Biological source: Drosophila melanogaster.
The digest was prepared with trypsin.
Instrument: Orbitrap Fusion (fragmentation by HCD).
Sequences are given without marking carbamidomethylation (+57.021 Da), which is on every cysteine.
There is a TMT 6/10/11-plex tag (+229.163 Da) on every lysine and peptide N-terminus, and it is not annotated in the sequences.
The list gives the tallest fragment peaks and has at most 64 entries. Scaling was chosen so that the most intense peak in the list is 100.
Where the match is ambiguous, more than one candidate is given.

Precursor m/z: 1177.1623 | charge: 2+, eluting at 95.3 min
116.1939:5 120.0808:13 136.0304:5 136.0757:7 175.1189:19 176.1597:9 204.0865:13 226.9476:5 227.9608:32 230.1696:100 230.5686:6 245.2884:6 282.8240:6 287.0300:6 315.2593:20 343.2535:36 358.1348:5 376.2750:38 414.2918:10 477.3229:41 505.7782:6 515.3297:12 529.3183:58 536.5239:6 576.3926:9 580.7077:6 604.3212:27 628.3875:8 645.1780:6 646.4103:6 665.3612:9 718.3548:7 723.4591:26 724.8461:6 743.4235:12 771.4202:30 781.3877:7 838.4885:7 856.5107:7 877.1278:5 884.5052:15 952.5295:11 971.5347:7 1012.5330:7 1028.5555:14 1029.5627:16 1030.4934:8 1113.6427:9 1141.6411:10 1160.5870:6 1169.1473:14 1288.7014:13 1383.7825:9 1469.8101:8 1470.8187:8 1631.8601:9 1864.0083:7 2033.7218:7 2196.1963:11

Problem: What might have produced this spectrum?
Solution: {"IADNQLSGIFLNDFVTK": "99%"}

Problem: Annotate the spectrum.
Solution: 230.1696 whole tag, 529.3183 b3+, 477.3229 y2+, 376.2750 y1+, 343.2535 b1+, 771.4202 b5+, 723.4591 y4+, 315.2593 a1+, 1029.5627 b8+ isotope, 884.5052 b6+, 1028.5555 b8+, 1288.7014 b10+, 120.0808 immonium F, 743.4235 a5+, 952.5295 y6+, 414.2918 b2+, 1141.6411 b9+, 576.3926 y3+, 1113.6427 a9+, 1383.7825 b11-H2O+, 1470.8187 y11+ isotope, 1469.8101 y11+, 971.5347 b7+, 856.5107 a6+, 838.4885 y5+, 358.1348 int DNQ

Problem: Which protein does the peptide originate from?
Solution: EG:8D8.1 protein (fs(1)N, O76904), residues 901 to 917.